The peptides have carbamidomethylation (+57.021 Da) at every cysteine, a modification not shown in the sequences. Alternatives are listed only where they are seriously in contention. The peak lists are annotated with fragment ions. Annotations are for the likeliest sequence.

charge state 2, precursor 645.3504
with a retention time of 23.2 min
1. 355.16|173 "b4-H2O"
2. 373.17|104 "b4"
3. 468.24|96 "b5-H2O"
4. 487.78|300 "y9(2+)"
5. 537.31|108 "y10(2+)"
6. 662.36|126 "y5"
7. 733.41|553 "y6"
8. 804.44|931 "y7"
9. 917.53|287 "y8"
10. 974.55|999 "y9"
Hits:
1. ESVGLAAEMVKR (confidence 0.99)
Mods: none | Elemental formula: C54H96N16O18S | Monoisotopic mass: 1288.6809 Da | Share of listed intensity explained: 100% | Cleavages seen: 6 of 11 | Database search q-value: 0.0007 | Protein: (thale cress) hypothetical protein (At3g29240, A0A384KBC8) | Stretches of unproven order: E1-S2, E8-R12

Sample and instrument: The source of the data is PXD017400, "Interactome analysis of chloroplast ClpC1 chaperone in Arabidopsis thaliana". The sample analysed here came from Arabidopsis thaliana. Conditions of this sample: material: rosette leaf, StrepTactin affinity eluate. The protease used was trypsin. Spectra from Q Exactive.